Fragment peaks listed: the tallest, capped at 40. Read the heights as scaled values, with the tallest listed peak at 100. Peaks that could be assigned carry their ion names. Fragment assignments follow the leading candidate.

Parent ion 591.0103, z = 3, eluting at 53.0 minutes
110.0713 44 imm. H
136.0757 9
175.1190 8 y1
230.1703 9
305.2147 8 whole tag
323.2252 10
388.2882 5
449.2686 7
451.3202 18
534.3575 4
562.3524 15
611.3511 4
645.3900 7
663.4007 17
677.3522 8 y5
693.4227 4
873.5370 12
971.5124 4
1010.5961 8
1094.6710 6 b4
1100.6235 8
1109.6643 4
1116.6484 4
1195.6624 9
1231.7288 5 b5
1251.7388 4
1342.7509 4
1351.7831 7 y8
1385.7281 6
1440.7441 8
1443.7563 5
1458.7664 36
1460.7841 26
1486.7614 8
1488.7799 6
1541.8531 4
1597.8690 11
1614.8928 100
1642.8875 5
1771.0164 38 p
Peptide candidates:
1. [TMTpro]-DIK[TMTpro]EHAFFR	0.98
Formula: C70[13C]14H129N17[15N]4O20
Precursor error: +1.0 ppm
Explained intensity: 24%
Bond coverage: 4 of 8
Order taken from the database: I2-E4, A6-F8
Probable co-eluting peptide: [TMTpro]-SGLTPLHVAAHYDNQK[TMTpro] (4+), giving b2 449.2686, y1 451.3202, b3 562.3524, b4 663.4007, y3 693.4227, b6 873.5370, y5 971.5124, b7 1010.5961, b8 1109.6643, b10 1251.7388

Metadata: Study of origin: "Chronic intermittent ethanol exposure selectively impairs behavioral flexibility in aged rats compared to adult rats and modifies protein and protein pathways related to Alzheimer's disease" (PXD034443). Derived from Rattus norvegicus. Sample details: material: hippocampus; time: young adult (8 weeks old at start); tmt mix: ethanol gavage and water gavage rats; fraction: 9. The digestion used trypsin. The instrument used was Q Exactive HF.